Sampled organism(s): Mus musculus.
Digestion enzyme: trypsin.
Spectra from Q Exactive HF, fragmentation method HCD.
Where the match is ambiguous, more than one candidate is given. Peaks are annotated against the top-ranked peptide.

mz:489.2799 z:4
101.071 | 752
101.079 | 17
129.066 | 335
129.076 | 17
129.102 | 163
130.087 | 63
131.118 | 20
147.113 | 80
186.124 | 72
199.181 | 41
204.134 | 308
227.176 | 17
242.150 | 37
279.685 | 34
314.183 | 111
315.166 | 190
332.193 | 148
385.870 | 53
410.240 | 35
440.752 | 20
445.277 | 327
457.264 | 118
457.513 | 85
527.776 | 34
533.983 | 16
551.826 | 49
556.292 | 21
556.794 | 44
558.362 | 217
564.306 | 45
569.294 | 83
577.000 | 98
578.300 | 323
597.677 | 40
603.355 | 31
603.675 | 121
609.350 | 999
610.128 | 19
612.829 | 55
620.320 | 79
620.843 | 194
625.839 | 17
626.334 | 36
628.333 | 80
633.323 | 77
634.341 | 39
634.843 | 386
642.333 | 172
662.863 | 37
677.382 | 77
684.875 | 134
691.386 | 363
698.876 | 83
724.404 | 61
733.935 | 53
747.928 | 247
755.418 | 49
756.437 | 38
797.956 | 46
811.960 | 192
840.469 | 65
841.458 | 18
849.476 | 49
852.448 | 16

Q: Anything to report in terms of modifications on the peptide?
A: The answer is no.

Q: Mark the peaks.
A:
mz,ion
147.113,y1
204.134,y2
332.193,y3
445.277,y4
558.362,y5
279.685,y5++
551.826,y10++
533.983,y14+++
577.000,y15+++
609.350,y16+++
457.264,y16++++
129.066,b2
556.292,b10++
642.333,b12++
698.876,b13++
755.418,b14++
811.960,b15++
129.102,y1-H2O
130.087,y1-NH3
186.124,y2-H2O
314.183,y3-H2O
315.166,y3-NH3
633.323,b12-H2O++
101.071,a2
199.181,int. IL-CO
227.176,int. IL
242.150,int. LQ
724.404,int. PERILD
457.513,y16++++ M+1

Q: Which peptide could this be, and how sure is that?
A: GAPERILDRCATILLQGK
P(correct): 0.99